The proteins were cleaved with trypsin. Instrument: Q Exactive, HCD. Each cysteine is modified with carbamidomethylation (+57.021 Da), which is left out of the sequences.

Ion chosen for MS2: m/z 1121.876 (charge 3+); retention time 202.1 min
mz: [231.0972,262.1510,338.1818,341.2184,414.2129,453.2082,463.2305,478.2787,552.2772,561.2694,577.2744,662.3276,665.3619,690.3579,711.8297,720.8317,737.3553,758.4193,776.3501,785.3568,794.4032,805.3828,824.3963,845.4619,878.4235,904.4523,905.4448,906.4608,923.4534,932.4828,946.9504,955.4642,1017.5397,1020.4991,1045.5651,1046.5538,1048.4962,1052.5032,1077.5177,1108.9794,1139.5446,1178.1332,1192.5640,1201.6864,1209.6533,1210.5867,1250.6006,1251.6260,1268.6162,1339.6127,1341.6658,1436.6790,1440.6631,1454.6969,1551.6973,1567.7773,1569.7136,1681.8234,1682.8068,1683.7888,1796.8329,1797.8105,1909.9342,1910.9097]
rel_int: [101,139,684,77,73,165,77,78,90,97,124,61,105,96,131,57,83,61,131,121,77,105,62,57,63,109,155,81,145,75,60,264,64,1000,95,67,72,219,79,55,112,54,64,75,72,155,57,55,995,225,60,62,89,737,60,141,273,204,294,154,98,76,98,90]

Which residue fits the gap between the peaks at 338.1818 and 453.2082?
The step is 115.0264; aspartate (D) has residue mass 115.0269 and matches it.

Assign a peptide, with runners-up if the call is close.
  NIIHGSDSVESAETEINLWFTPEELVDYR	0.99

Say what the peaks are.
231.0972 [internal-ET] | 338.1818 [y2] | 341.2184 [b3] | 414.2129 [internal-NLW] | 453.2082 [y3] | 478.2787 [b4] | 552.2772 [y4] | 561.2694 [y9^2+] | 665.3619 [y5] | 711.8297 [b14-H2O^2+] | 720.8317 [b14^2+] | 737.3553 [b7] | 776.3501 [b15-H2O^2+] | 785.3568 [b15^2+] | 794.4032 [y6] | 824.3963 [b8] | 905.4448 [b9-H2O] | 923.4534 [b9] | 946.9504 [b18-NH3^2+] | 955.4642 [b18^2+] | 1020.4991 [y8] | 1048.4962 [b19^2+] | 1052.5032 [b10] | 1077.5177 [y17^2+] | 1139.5446 [b11] | 1192.5640 [b12-H2O] | 1210.5867 [b12] | 1250.6006 [y10-H2O] | 1268.6162 [y10] | 1339.6127 [b13] | 1436.6790 [y11-H2O] | 1440.6631 [b14] | 1454.6969 [y11] | 1551.6973 [b15-H2O] | 1567.7773 [y12] | 1569.7136 [b15] | 1681.8234 [y13] | 1682.8068 [b16] | 1796.8329 [b17] | 1909.9342 [b18]

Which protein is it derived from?
Nucleoside diphosphate kinase (NME1, A0A674H9E8), residues 116 to 144.

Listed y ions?
y2, y3, y4, y5, y6, y8, y9, y10, y11, y12, y13 and y17.

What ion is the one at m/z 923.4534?
For m/z 923.4534, the assignment is b9: the first 9 residues (NIIHGSDSV), charge 1+.

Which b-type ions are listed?
b3, b4, b7, b8, b9, b10, b11, b12, b13, b14, b15, b16, b17, b18 and b19.